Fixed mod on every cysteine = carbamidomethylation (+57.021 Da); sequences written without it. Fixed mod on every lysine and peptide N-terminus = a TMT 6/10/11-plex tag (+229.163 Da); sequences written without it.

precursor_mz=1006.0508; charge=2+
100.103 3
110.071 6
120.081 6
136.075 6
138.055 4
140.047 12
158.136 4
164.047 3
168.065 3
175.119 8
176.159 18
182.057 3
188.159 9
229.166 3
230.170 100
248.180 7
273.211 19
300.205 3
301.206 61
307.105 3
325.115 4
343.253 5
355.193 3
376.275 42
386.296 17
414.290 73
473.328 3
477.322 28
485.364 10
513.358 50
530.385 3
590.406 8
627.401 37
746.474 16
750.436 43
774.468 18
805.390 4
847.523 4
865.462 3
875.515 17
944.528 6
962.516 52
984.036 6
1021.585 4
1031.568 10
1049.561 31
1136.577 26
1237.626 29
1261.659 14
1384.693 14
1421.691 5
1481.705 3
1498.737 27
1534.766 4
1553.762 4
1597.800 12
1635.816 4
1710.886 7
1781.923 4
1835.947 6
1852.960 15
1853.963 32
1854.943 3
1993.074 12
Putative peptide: ALVNFTSSPDCLTK 0.99
Calculated monoisotopic mass: 2010.0862 Da
Precursor mass error: +0.4 ppm
Bond coverage: 12 of 13
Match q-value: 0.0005
Protein match: Importin N-terminal domain-containing protein (NEMVEDRAFT_v1g30364, A7RIM5)
Protein positions: 26-39
Protein's organism: Nematostella vectensis
Observed mass: 2010.087 Da
Fragment ions:
m/z 120.081: imm(F)
m/z 230.170: intact tag
m/z 273.211: a1
m/z 301.206: b1
m/z 376.275: y1
m/z 386.296: a2
m/z 414.290: b2
m/z 477.322: y2
m/z 485.364: a3
m/z 513.358: b3
m/z 590.406: y3
m/z 627.401: b4
m/z 746.474: a5
m/z 750.436: y4
m/z 774.468: b5
m/z 847.523: a6
m/z 865.462: y5
m/z 875.515: b6
m/z 962.516: y6
m/z 1031.568: b8-H2O
m/z 1136.577: y8
m/z 1237.626: y9
m/z 1261.659: b10
m/z 1384.693: y10
m/z 1421.691: b11
m/z 1481.705: y11-NH3
m/z 1498.737: y11
m/z 1534.766: b12
m/z 1597.800: y12
m/z 1635.816: b13
m/z 1710.886: y13

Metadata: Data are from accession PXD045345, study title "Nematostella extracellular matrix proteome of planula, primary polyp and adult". Species sampled: Nematostella vectensis. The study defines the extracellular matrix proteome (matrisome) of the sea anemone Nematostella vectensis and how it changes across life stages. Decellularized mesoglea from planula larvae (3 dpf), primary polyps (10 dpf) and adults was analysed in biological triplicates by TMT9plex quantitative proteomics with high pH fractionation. Experimental condition: material: decellularized mesoglea (extracellular matrix). Digestion was done with trypsin. The instrument in this experiment was Q Exactive.